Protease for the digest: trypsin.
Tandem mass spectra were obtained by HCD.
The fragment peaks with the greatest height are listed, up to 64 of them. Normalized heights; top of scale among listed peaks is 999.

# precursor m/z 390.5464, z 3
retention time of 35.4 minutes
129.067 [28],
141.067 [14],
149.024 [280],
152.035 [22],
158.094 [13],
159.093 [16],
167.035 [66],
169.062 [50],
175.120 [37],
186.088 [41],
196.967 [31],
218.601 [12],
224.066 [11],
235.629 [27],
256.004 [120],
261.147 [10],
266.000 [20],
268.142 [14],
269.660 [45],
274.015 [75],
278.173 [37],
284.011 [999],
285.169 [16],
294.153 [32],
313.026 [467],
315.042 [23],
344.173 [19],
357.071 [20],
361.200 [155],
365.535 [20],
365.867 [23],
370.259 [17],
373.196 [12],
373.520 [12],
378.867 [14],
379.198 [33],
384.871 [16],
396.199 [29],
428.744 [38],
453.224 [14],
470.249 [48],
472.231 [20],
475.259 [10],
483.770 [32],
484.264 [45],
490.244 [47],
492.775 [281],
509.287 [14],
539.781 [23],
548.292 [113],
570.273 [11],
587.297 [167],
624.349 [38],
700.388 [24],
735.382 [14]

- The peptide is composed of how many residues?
  9 residues in total.

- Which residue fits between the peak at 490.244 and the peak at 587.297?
  Observed difference: 97.053. Matching residue: proline (P). Residue mass: 97.053.

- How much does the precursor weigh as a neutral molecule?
  It comes to 1168.617 Da, via (m/z − 1.00728) × 3.

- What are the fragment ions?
  y1 +R at 175.120, y2 +W at 361.200, y3 +E at 490.244, y4 +P at 587.297, y4 2+ at 294.153, y5 +L at 700.388, y6 2+ +R at 428.744, y7 2+ +Q at 492.775, b2 +GQ at 186.088, b4 +QR at 470.249, b4 2+ at 235.629, y2-NH3 at 344.173, y3-H2O at 472.231, y4-NH3 at 570.273, y7-H2O 2+ at 483.770, y7-NH3 2+ at 484.264, y8-NH3 2+ at 548.292, b2-NH3 at 169.062, b4-NH3 at 453.224, a2 at 158.094, prec-NH3 3+ at 384.871, immonium W at 159.093

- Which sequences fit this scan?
  GQQRLPEWR
Match confidence: 99%

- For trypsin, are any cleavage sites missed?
  Total missed: 1 (after R4).

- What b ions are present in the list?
  b2 and b4.